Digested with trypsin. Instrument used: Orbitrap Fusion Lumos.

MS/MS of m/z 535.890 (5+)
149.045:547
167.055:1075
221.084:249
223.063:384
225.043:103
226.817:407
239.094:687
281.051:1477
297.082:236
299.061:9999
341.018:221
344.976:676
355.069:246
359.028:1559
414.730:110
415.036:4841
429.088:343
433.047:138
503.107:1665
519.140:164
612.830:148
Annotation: {"b5++": 414.730, "b9++": 612.830}
Likeliest peptide: [+304.2071]-ALHSDPVEAWASIIEDADK[+304.2071]
How sure: 60%
Measured neutral mass: 2674.414 Da